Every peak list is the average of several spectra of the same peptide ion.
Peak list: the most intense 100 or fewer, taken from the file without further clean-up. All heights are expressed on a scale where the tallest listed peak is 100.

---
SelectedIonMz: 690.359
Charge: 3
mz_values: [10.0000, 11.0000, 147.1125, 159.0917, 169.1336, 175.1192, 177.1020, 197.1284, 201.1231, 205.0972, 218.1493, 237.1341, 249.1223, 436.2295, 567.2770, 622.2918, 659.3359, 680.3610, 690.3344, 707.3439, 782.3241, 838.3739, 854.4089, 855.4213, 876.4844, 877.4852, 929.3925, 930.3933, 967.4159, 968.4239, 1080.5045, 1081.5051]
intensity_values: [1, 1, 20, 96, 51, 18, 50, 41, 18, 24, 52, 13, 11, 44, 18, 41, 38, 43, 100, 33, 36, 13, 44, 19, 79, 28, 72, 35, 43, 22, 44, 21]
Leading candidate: KMFSNTEELLPVISFN(deam)AK (prob. 90%)
Modified residues: deamidation on N16; Chemical formula: C94H149N21O29S; Theoretical neutral mass: 2068.0551 Da; Cleavages seen: 8 of 17; From protein: Serine/threonine kinase YeaG (yeaG, P0ACY3); Residues the ladder does not order: K1-E7, P11-V12, S14-N16
Peak identities: y1 147.1125, y2 218.1493, y5 567.2770, y6 680.3610, y8 876.4844, b7 838.3739, b8 967.4159, b9 1080.5045, y2-NH3 201.1231, int PVISFN(deam) 659.3359, y8 isotope 877.4852, b8 isotope 968.4239, b9 isotope 1081.5051

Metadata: Sample origin: Escherichia coli. Peptides were fragmented with HCD.